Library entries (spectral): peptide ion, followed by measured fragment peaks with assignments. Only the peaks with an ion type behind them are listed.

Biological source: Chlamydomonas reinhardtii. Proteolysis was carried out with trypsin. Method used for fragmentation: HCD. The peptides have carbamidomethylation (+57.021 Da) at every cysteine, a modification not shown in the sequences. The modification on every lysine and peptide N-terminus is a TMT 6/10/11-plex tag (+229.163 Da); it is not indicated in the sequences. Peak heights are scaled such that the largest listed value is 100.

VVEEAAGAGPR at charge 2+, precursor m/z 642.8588
112.087(6) = R-NH3 immonium
155.081(5) = internal GP
157.108(2) = y_1-H2O
158.092(8) = y_1-NH3
175.118(15) = y_1
201.122(1) = internal VE-CO
229.117(4) = internal VE
230.169(100) = cleaved tag
255.144(33) = y_2-NH3
259.091(2) = internal EE
272.170(8) = y_2
301.242(44) = a_1
312.165(38) = y_3-NH3
329.193(7) = y_3
329.237(60) = b_1
330.128(1) = internal EEA
358.159(3) = internal VEE
383.203(8) = y_4-NH3
400.228(5) = y_4
400.309(6) = a_2
428.305(23) = b_2
429.197(2) = internal VEEA
440.223(7) = y_5-NH3
457.250(7) = y_5
511.258(4) = y_6-NH3
528.286(8) = y_6
529.353(4) = a_3
557.347(21) = b_3
582.296(1) = y_7-NH3
599.323(36) = y_7
633.850(7) = precursor-H2O(2+)
658.397(5) = a_4
686.389(36) = b_4
710.353(4) = y_8-H2O
728.365(29) = y_8
729.433(4) = a_5
739.415(3) = b_5-H2O
757.426(35) = b_5
800.468(1) = a_6
810.451(1) = b_6-H2O
828.462(21) = b_6
839.399(4) = y_9-H2O
857.407(32) = y_9
885.484(44) = b_7
956.469(75) = y_10
1013.542(16) = b_9
Chance of being right: 99%

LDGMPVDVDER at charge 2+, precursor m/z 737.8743
112.087(3) = R-NH3 immonium
157.108(2) = y_1-H2O
158.092(6) = y_1-NH3
169.133(3) = internal PV-CO
175.118(34) = y_1
187.107(1) = internal VD-CO
197.127(2) = internal PV
215.101(2) = internal VD
217.081(2) = internal DE-CO
230.169(30) = cleaved tag
245.075(2) = internal DE
286.149(5) = y_2-H2O
287.133(7) = y_2-NH3
304.160(100) = y_2
312.153(12) = internal PVD
315.257(8) = a_1
330.128(1) = internal DVD
343.252(9) = b_1
402.160(3) = y_3-NH3
411.222(2) = internal PVDV
419.187(2) = y_3
458.279(29) = b_2
487.304(1) = a_3
501.228(1) = y_4-NH3
515.300(21) = b_3
518.254(21) = y_4
526.248(4) = internal PVDVD
616.254(1) = y_5-NH3
618.345(21) = a_4
633.280(2) = y_5
646.340(39) = b_4
728.864(1) = precursor-H2O(2+)
743.392(4) = b_5
812.374(2) = y_7-NH3
814.465(3) = a_6
829.400(8) = y_7
842.460(5) = b_6
957.486(26) = b_7
960.444(2) = y_8
1017.461(27) = y_9
1056.553(2) = b_8
1115.462(1) = y_10-NH3
1132.488(6) = y_10
1153.570(1) = b_9-H2O
1171.580(14) = b_9
Chance of being right: 99%

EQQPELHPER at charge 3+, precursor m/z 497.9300
110.071(80) = H immonium
112.087(3) = R-NH3 immonium
158.092(5) = y_1-NH3
175.118(63) = y_1
199.107(16) = internal PE-CO
201.110(3) = y_3(2+)
209.091(3) = internal PE-H2O
223.154(6) = internal LH-CO
226.118(3) = internal QP
227.102(26) = internal PE
230.169(22) = cleaved tag
235.118(6) = internal HP
251.149(11) = internal LH
260.634(2) = y_4-H2O(2+)
269.639(14) = y_4(2+)
287.133(3) = y_2-NH3
304.160(5) = y_2
326.181(3) = y_5(2+)
331.216(7) = a_1
340.185(4) = internal PEL
359.211(31) = b_1
383.202(5) = y_3-H2O
384.186(20) = y_3-NH3
401.213(100) = y_3
439.229(3) = y_7(2+)
459.275(10) = a_2
469.260(3) = b_2-H2O
470.241(3) = b_2-NH3
477.243(5) = internal PELH
487.270(61) = b_2
520.261(4) = y_4-H2O
521.245(4) = y_4-NH3
538.271(35) = y_4
587.333(22) = a_3
598.300(7) = b_3-NH3
615.328(74) = b_3
651.355(33) = y_5
712.380(3) = b_4
762.386(6) = y_6-H2O
780.397(11) = y_6
813.427(13) = a_5
824.396(12) = b_5-NH3
841.422(41) = b_5
877.449(28) = y_7
926.510(6) = a_6
937.478(4) = b_6-NH3
954.505(9) = b_6
Chance of being right: 99%

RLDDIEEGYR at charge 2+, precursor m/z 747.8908
112.087(6) = R-NH3 immonium
136.075(26) = Y immonium
157.108(3) = y_1-H2O
158.092(11) = y_1-NH3
175.118(60) = y_1
193.096(3) = internal GY-CO
221.092(3) = internal GY
230.169(27) = cleaved tag
321.154(5) = y_2-NH3
378.175(4) = y_3-NH3
386.270(16) = b_1
395.202(44) = y_3
486.270(13) = b_6(2+)
506.236(3) = y_4-H2O
524.245(31) = y_4
550.790(4) = b_7(2+)
579.301(4) = b_8(2+)
597.353(5) = b_3-NH3
614.381(30) = b_3
653.290(3) = y_5
711.396(5) = b_4-H2O
712.378(24) = b_4-NH3
729.406(61) = b_4
738.880(21) = precursor-H2O(2+)
739.375(100) = precursor-NH3(2+)
766.371(57) = y_6
825.464(5) = b_5-NH3
881.397(24) = y_7
943.539(6) = a_6
954.504(11) = b_6-NH3
971.533(16) = b_6
996.423(9) = y_8
1072.587(6) = a_7
1100.574(13) = b_7
1109.502(19) = y_9
1157.599(13) = b_8
Chance of being right: 99%

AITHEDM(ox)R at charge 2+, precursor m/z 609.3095
110.071(6) = H immonium
112.087(4) = R-NH3 immonium
157.107(3) = y_1-H2O
158.092(4) = y_1-NH3
175.118(24) = y_1
230.169(68) = cleaved tag
258.155(100) = y_2-CH4SO
273.211(10) = a_1
301.205(19) = b_1
322.153(11) = y_2
326.701(5) = b_4(2+)
373.181(4) = y_3-CH4SO
414.289(20) = b_2
448.736(15) = b_6(2+)
483.180(4) = internal THED
497.324(3) = b_3-H2O
515.336(18) = b_3
577.309(94) = precursor-CH4SO(2+)
624.400(12) = a_4
652.394(14) = b_4
740.329(4) = y_6-CH4SO
753.440(3) = a_5
781.438(6) = b_5
853.413(4) = y_7-CH4SO
896.464(44) = b_6
Chance of being right: 99%